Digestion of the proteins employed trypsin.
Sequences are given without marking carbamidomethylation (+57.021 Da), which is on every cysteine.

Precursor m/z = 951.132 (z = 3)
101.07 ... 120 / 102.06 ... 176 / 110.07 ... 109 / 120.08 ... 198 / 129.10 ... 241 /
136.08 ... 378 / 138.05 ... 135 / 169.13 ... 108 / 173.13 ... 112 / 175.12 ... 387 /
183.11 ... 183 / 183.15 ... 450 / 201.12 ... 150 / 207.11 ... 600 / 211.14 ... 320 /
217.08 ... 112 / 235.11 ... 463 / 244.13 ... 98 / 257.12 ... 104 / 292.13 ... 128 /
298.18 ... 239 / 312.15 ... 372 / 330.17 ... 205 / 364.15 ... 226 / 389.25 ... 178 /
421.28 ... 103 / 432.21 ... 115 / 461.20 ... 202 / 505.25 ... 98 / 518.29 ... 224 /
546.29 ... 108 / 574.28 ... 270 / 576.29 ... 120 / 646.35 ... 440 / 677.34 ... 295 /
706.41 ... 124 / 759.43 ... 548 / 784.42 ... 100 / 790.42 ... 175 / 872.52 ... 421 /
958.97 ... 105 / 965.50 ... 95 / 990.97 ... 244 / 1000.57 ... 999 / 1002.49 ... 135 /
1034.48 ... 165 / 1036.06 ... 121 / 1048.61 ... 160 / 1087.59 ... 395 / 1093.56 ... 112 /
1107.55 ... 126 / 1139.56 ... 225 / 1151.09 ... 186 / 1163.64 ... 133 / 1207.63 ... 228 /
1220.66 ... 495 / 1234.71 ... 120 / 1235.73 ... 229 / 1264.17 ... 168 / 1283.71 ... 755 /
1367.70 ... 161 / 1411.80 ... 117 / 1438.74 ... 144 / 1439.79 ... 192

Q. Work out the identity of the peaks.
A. y1+ +R (175.12), y3+ +TI (389.25), y4+ +E (518.29), y5+ +Q (646.35), y6+ +L (759.43), y7+ +L (872.52), y8+ +Q (1000.57), y9+ +Y (1163.64), y10+ +G (1220.66), y11+ +M(ox) (1367.70), y12+ +A (1438.74), y17++ (990.97), y18++ +S (1034.48), y20++ +PI (1139.56), b2+ +SF (235.11), b3+ +E (364.15), b4+ +P (461.20), b5+ +L (574.28), b7+ +PI (784.42), y17-CH4SO++ (958.97), y18-CH4SO++ (1002.49), y20-CH4SO++ (1107.55), a2+ (207.11), a5+ (546.29), IS-CO internal (173.13), IS-H2O internal (183.11), PL-CO internal (183.15), IS internal (201.12), PL internal (211.14), YQ internal (292.13), PIS internal (298.18), PLPI internal (421.28), imm(Q) (101.07), imm(E) (102.06), imm(F) (120.08), imm(Y) (136.08)

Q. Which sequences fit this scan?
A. SFEPLPISPSDDQAM(ox)GYQLLQETIR
Chance of being right: 0.99

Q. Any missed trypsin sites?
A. Missed cleavages: none.

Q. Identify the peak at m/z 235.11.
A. The peak at m/z 235.11 is assigned to b2+, which represents the first 2 residues (SF), charge 1+.